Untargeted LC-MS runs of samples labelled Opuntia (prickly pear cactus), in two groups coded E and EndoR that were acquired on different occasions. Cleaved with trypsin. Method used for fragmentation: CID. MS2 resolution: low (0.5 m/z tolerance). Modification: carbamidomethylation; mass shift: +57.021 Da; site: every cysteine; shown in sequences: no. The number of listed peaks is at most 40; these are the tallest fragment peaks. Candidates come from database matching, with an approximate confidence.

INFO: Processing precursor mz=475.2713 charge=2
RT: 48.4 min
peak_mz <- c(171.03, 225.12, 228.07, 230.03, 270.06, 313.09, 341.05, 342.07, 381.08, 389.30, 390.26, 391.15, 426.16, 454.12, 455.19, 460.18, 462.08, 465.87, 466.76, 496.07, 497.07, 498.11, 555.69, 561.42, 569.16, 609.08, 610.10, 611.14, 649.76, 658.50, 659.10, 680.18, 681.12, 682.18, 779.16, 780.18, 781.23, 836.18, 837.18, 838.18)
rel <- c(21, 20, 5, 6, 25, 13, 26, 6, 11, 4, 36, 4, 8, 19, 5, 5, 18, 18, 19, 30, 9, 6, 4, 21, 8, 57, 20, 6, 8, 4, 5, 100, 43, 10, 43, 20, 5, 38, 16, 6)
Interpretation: IGVAIDFSK (99%)
Mods: none
Calculated monoisotopic mass: 948.5280 Da
Error: +0.0 ppm
Intensity explained: 75%
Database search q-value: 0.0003
Residues the ladder does not order: F7-K9
Peak annotations: {"y3": 381.08, "y4": 496.07, "y5": 609.08, "y6": 680.18, "y7": 779.16, "y7++": 390.26, "y8": 836.18, "b2": 171.03, "b3": 270.06, "b4": 341.05, "b5": 454.12, "b6": 569.16, "a4": 313.09, "a5": 426.16, "b5 isotope": 455.19, "y4 isotope": 497.07, "y5 isotope": 610.10, "y6 isotope": 681.12, "y7 isotope": 780.18, "y8 isotope": 837.18}